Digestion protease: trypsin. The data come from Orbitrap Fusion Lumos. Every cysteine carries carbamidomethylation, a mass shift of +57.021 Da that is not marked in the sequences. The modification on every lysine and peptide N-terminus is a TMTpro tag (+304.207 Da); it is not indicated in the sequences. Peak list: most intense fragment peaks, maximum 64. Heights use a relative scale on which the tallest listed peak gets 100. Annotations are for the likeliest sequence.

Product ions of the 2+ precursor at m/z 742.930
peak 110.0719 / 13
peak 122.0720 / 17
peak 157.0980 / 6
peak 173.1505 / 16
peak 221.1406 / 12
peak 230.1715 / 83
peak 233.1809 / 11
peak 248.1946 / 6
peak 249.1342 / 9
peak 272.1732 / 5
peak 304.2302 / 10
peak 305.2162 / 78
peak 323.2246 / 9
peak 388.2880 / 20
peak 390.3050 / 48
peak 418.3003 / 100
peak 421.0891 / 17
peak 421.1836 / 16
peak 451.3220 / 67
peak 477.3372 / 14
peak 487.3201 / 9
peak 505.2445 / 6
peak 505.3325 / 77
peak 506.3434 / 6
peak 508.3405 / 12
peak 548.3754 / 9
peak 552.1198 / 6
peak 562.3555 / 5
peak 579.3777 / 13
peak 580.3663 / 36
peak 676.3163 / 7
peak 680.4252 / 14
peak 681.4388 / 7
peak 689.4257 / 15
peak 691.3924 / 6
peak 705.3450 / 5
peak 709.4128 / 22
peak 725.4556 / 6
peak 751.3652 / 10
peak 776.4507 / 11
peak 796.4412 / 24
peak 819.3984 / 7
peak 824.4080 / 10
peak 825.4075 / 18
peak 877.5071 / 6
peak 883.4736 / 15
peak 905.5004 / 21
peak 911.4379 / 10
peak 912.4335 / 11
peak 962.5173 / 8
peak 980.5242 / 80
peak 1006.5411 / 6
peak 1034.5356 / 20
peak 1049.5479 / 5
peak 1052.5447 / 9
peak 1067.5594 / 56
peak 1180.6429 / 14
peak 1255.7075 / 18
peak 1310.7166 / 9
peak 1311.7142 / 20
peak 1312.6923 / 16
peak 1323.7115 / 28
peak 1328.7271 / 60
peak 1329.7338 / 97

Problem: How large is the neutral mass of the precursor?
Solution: Taking the proton mass 1.00728 off the m/z and then multiplying by 2 gives 1483.845 Da.

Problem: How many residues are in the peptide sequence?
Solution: Number of residues: 8.

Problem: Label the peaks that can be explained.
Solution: b1 at 418.3003, y6 at 980.5242, cleaved tag at 305.2162, b2 at 505.3325, y1 at 451.3220, y7 at 1067.5594, a1 at 390.3050, y2 at 580.3663, y4 at 796.4412, y3 at 709.4128, b6 at 905.5004, b7 at 1034.5356, b4 at 689.4257, y5 at 883.4736, a2 at 477.3372, b5 at 776.4507, b2-H2O at 487.3201, y6-H2O at 962.5173, y3-H2O at 691.3924, a7 at 1006.5411, y2-H2O at 562.3555, y7-H2O at 1049.5479

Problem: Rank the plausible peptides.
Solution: LSPSSEEK
Certainty: 0.99

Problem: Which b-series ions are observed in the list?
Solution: b1, b2, b4, b5, b6 and b7.

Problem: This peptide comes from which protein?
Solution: DnaJ homolog subfamily B member 2 (Dnajb2, Q9QYI5), residues 310 to 317.

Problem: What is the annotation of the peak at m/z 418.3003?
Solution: That's b1 at m/z 418.3003, in other words the first residue (L), charge 1+.

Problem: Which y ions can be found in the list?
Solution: y1, y2, y3, y4, y5, y6 and y7.